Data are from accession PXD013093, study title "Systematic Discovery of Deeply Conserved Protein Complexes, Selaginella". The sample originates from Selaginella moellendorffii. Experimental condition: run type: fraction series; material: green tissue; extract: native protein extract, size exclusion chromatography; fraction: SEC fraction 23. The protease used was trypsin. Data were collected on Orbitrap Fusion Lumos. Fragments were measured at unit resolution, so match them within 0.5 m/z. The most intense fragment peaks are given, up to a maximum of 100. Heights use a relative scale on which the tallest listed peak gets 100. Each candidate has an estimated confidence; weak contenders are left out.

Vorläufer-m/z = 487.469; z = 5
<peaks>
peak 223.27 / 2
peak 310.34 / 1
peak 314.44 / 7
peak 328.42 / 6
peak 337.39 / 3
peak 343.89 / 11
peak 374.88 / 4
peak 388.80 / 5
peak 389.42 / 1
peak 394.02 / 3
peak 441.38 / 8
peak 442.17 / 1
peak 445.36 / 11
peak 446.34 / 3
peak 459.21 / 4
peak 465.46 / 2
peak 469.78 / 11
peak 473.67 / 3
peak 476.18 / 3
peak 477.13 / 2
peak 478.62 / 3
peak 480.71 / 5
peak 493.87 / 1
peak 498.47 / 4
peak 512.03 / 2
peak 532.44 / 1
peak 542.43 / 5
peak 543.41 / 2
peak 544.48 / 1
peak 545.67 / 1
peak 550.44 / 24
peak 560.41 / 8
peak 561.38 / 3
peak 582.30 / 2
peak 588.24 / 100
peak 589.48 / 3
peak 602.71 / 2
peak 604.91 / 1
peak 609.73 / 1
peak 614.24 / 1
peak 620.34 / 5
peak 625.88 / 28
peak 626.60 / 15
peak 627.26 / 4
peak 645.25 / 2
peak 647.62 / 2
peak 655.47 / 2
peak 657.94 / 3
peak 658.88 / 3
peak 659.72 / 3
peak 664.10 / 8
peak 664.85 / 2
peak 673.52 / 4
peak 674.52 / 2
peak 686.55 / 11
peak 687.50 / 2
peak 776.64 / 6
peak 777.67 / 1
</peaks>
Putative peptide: HTGYTLLDDISHLKPALLPSNK
ID confidence: probable, 85%
PTMs: none; Theoretical neutral mass: 2432.3064 Da; Intensity explained: 23%; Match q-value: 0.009; Neutral mass: 2432.309 Da
Ion assignments: b4-18 (441.38), y4 (445.36), y4 M+1 (446.34), b4 (459.21), b5-18 (542.43), b5-18 M+1 (543.41), y15^3+ (550.44), b5 (560.41), b5 M+1 (561.38), b6-18 (655.47), b18^3+ (664.10), b6 (673.52), b6 M+1 (674.52)